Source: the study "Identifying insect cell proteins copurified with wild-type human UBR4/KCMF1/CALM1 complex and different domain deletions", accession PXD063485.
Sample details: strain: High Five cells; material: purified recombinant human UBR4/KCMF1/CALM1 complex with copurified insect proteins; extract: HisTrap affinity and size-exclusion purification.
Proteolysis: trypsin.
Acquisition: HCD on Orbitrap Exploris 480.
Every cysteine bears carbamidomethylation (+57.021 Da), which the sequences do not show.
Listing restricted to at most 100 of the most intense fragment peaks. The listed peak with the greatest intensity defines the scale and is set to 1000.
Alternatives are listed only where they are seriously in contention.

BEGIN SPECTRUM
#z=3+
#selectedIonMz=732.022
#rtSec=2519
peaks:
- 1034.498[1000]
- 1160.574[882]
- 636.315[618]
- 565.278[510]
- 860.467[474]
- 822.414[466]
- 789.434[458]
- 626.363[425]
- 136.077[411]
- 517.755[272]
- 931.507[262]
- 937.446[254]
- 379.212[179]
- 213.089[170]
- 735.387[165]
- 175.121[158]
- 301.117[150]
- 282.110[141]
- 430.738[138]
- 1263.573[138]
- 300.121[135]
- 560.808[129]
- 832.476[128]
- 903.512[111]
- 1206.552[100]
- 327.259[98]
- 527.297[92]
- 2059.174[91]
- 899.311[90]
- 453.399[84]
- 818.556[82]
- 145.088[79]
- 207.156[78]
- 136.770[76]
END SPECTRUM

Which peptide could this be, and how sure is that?
RQLEVYAAGGDPDSVAGEFGR [99%]

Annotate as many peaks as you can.
mz,ion
175.121,y1
379.212,y3
565.278,y5
636.315,y6
735.387,y7
822.414,y8
937.446,y9
1034.498,y10
517.755,y10++
1206.552,y12
1263.573,y13
527.297,b4
626.363,b5
789.434,b6
860.467,b7
430.738,b7++
931.507,b8
1160.574,b11
832.476,a7
903.512,a8
213.089,internal DP
282.110,internal PDS-H2O
300.121,internal PDS
301.117,internal AGGD
136.077,imm Y

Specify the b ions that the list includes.
b4, b5, b6, b7, b8 and b11.

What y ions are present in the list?
y1, y3, y5, y6, y7, y8, y9, y10, y12 and y13.

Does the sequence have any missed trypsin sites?
Missed after R1; count 1.

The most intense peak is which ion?
The peak at m/z 1034.498 comes from y10, that is, the last 10 residues (PDSVAGEFGR), charge 1+.